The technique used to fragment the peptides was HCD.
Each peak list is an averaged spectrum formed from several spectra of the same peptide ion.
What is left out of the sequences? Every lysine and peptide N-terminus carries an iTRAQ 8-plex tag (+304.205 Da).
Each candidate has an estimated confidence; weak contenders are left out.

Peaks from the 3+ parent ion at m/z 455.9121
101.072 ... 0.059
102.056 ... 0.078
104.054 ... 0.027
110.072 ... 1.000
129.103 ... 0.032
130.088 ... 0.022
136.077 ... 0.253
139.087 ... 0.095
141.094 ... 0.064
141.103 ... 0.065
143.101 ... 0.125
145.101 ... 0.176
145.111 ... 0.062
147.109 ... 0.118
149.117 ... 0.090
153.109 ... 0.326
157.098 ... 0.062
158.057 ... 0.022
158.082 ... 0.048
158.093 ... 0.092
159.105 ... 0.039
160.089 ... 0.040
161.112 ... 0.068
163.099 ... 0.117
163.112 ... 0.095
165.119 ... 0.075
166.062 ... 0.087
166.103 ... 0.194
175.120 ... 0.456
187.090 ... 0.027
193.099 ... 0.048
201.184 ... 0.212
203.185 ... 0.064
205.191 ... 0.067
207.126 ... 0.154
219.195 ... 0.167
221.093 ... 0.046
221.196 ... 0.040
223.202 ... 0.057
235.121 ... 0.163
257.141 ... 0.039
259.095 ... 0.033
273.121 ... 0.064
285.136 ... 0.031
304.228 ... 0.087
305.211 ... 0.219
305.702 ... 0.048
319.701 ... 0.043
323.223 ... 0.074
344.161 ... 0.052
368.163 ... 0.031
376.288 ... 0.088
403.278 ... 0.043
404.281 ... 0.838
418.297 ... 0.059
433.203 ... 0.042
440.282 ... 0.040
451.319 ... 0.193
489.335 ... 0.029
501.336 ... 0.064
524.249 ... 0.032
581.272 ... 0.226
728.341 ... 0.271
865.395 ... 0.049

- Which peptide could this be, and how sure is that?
  VPHFGYADR
Probability correct: 0.99

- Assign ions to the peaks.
  imm(H) (110.072) | b(1) (404.281) | y(1) (175.120) | y(6) (728.341) | imm(Y) (136.077) | y(5) (581.272) | whole tag (305.211) | int(PH) (235.121) | int(PH-CO) (207.126) | y(1)-NH3 (158.093) | a(1) (376.288) | b(2) (501.336) | y(2)-NH3 (273.121) | y(3)-NH3 (344.161) | y(7) (865.395) | int(GY-CO) (193.099) | int(GY) (221.093) | b(3)^2+ (319.701) | y(7)^2+ (433.203) | int(HF-CO) (257.141) | y(4) (524.249) | int(FGY) (368.163) | int(HF) (285.136)

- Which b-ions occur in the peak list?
  b1, b2 and b3.

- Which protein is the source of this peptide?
  Phosphoheptose isomerase (gmhA, P63224), residues 162 to 170.